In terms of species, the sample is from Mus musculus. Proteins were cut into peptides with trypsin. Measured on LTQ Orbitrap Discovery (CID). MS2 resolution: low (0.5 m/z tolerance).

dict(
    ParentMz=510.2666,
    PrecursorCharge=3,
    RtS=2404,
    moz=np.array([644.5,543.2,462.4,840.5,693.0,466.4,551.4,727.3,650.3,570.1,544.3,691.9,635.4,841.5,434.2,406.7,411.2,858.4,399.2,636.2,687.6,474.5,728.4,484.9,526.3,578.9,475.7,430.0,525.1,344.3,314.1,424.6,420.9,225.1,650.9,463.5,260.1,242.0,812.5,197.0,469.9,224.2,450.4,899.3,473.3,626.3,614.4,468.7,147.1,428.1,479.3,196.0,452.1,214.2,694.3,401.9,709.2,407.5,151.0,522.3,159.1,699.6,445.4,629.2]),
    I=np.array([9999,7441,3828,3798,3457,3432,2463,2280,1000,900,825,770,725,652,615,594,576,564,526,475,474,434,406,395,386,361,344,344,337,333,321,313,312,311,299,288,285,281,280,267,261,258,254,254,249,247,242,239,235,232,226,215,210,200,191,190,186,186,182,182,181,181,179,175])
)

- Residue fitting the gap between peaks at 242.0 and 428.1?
  The residue matching the gap of 186.1 is tryptophan (W), residue mass 186.1.

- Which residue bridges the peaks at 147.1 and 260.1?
  A difference of 113.0 is observed; it matches leucine or isoleucine (L/I), residue mass 113.1.

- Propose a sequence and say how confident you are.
  (+57.02)-SPWDPSDRSALLK - 85%; none of these - 15%

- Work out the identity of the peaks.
    147.1 y1
  159.1 imm(W)
  242.0 b2
  260.1 y2
  344.3 y6^2
  428.1 b3
  462.4 y12^3
  543.2 b4 or b9^2
  551.4 y10^2
  570.1 b10-H2O^2 or b10-NH3^2
  578.9 b10^2
  644.5 y11^2
  687.6 y6
  691.9 b12^2
  693.0 y12^2
  727.3 b6
  728.4 b6 isotope

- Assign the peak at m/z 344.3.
  The peak at m/z 344.3 is assigned to y6^2, which represents the last 6 residues (RSALLK), charge 2+.

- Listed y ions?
  y1, y2, y6, y10, y11 and y12.

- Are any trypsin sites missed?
  The sequence shows 1: after R8.